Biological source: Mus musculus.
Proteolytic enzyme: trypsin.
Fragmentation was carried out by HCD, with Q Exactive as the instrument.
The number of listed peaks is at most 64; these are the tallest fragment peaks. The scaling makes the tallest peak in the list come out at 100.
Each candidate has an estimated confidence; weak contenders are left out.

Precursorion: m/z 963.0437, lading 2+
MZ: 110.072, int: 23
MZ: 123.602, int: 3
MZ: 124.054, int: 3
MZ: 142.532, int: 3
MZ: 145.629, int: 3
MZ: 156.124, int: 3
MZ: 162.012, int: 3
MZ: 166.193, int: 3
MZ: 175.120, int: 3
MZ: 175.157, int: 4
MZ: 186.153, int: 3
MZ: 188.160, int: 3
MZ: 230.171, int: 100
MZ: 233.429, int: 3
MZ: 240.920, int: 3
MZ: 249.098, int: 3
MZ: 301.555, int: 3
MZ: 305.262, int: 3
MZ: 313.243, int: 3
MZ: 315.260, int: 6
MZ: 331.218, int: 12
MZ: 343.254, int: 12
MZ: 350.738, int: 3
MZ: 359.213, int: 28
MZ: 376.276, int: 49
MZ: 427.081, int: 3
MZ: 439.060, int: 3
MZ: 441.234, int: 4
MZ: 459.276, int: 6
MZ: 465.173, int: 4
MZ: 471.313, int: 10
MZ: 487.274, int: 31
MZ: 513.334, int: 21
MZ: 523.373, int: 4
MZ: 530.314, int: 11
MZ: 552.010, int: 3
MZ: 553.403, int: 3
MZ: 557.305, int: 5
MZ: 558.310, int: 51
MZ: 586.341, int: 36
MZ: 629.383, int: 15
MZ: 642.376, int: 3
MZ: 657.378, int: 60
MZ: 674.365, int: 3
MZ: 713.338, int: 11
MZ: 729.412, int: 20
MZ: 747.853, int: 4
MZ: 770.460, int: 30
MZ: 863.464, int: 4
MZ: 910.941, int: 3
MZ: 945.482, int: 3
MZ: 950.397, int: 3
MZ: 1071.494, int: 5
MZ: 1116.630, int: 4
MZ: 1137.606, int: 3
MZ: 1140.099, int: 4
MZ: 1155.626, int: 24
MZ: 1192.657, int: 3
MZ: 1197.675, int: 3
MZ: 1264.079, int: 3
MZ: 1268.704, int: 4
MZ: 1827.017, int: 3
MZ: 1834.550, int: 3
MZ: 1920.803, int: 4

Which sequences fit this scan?
[TMT6plex]-EQAVIPLTDSEHK[TMT6plex], 0.99

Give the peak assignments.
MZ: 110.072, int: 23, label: imm. H
MZ: 123.602, int: 3, label: ?
MZ: 124.054, int: 3, label: ?
MZ: 142.532, int: 3, label: ?
MZ: 145.629, int: 3, label: ?
MZ: 156.124, int: 3, label: ?
MZ: 162.012, int: 3, label: ?
MZ: 166.193, int: 3, label: ?
MZ: 175.120, int: 3, label: ?
MZ: 175.157, int: 4, label: ?
MZ: 186.153, int: 3, label: ?
MZ: 188.160, int: 3, label: ?
MZ: 230.171, int: 100, label: tag ion
MZ: 233.429, int: 3, label: ?
MZ: 240.920, int: 3, label: ?
MZ: 249.098, int: 3, label: ?
MZ: 301.555, int: 3, label: ?
MZ: 305.262, int: 3, label: ?
MZ: 313.243, int: 3, label: ?
MZ: 315.260, int: 6, label: ?
MZ: 331.218, int: 12, label: a1
MZ: 343.254, int: 12, label: ?
MZ: 350.738, int: 3, label: ?
MZ: 359.213, int: 28, label: b1
MZ: 376.276, int: 49, label: y1
MZ: 427.081, int: 3, label: ?
MZ: 439.060, int: 3, label: ?
MZ: 441.234, int: 4, label: ?
MZ: 459.276, int: 6, label: a2
MZ: 465.173, int: 4, label: ?
MZ: 471.313, int: 10, label: ?
MZ: 487.274, int: 31, label: b2
MZ: 513.334, int: 21, label: y2
MZ: 523.373, int: 4, label: ?
MZ: 530.314, int: 11, label: a3
MZ: 552.010, int: 3, label: ?
MZ: 553.403, int: 3, label: ?
MZ: 557.305, int: 5, label: ?
MZ: 558.310, int: 51, label: b3
MZ: 586.341, int: 36, label: ?
MZ: 629.383, int: 15, label: a4
MZ: 642.376, int: 3, label: y3
MZ: 657.378, int: 60, label: b4
MZ: 674.365, int: 3, label: ?
MZ: 713.338, int: 11, label: ?
MZ: 729.412, int: 20, label: y4
MZ: 747.853, int: 4, label: ?
MZ: 770.460, int: 30, label: b5
MZ: 863.464, int: 4, label: ?
MZ: 910.941, int: 3, label: ?
MZ: 945.482, int: 3, label: y6
MZ: 950.397, int: 3, label: ?
MZ: 1071.494, int: 5, label: ?
MZ: 1116.630, int: 4, label: ?
MZ: 1137.606, int: 3, label: y8-H2O
MZ: 1140.099, int: 4, label: ?
MZ: 1155.626, int: 24, label: y8
MZ: 1192.657, int: 3, label: ?
MZ: 1197.675, int: 3, label: ?
MZ: 1264.079, int: 3, label: ?
MZ: 1268.704, int: 4, label: y9
MZ: 1827.017, int: 3, label: ?
MZ: 1834.550, int: 3, label: ?
MZ: 1920.803, int: 4, label: ?

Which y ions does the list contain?
y1, y2, y3, y4, y6, y8 and y9.